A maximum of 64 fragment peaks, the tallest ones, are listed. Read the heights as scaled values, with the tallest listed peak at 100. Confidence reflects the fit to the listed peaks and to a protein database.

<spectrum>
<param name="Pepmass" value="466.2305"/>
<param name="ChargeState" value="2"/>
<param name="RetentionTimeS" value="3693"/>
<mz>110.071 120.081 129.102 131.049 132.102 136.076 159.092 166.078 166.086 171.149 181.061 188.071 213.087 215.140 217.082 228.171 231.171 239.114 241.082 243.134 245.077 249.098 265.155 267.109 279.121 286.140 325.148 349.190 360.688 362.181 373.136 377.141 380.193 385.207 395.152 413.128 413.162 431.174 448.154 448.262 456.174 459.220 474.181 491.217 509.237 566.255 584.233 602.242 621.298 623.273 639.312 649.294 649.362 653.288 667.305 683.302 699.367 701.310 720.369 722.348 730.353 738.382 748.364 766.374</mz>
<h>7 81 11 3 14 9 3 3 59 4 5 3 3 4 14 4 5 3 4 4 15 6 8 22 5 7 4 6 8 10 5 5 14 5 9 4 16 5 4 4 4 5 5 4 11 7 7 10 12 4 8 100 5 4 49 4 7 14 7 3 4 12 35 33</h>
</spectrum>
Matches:
  HEIEGTVF, 0.99
Elemental formula: C42H62N10O14; Calculated mass: 930.4447 Da; Precursor error: +1.9 ppm; Explained intensity: 63%; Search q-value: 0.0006; Source protein: Oxysterol-binding protein-related protein 3 (OSBPL3, Q9H4L5); Neutral mass: 930.446 Da
Ions assigned:
  166.086 y1
  265.155 y2
  267.109 b2
  380.193 b3
  509.237 b4
  566.255 b5
  667.305 b6
  766.374 b7
  249.098 b2-H2O
  362.181 b3-H2O
  649.294 b6-H2O
  325.148 b6-H2O++
  748.364 b7-H2O
  239.114 a2
  639.312 a6
  738.382 a7
  215.140 int. EI-CO
  243.134 int. EI
  110.071 imm(H)
  120.081 imm(F)

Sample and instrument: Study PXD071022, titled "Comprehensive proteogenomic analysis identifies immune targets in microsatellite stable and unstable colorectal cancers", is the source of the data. The biological source of the sample is Homo sapiens. Sample conditions: material: primary tumor tissue (large intestine); clinical group: colorectal adenocarcinoma; extract: HLA class I peptides (W6/32 immunoprecipitation). Undigested sample; no protease applied. Note that the instrument was Orbitrap Ascend.